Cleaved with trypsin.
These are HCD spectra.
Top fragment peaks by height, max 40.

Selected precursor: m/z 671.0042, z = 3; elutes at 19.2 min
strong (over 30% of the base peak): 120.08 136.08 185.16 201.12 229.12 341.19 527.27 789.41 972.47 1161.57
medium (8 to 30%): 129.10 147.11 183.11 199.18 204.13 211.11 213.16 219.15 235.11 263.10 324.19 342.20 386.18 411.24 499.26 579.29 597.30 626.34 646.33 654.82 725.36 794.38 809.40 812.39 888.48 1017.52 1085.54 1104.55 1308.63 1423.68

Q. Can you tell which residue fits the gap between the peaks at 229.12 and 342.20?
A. Between the peaks lies a gap of 113.08, matching leucine or isoleucine (L/I), for which the residue mass is 113.08.

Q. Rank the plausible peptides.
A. EVLVFDFGSEVYVWHGK
Conf.: 99%

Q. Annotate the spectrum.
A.
120.08 → Imm-F
201.12 → a2
136.08 → Imm-Y
229.12 → b2
789.41 → y6
527.27 → y4
185.16 → int VL-CO
1161.57 → y10
341.19 → y3
263.10 → int FD
888.48 → y7
342.20 → b3
626.34 → y5
324.19 → b3-H2O
213.16 → int VL
235.11 → int FD-CO
204.13 → y2
129.10 → y1-H2O
147.11 → y1
1017.52 → y8
654.82 → y11++
1308.63 → y11
1104.55 → y9
1423.68 → y12
211.11 → b2-H2O

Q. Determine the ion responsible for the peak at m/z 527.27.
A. At m/z 527.27 the ion is y4, which denotes the last 4 residues (WHGK), charge 1+.

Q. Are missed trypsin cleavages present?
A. Zero.

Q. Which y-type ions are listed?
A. y1, y2, y3, y4, y5, y6, y7, y8, y9, y10, y11 and y12.

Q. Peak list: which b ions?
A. b2 and b3.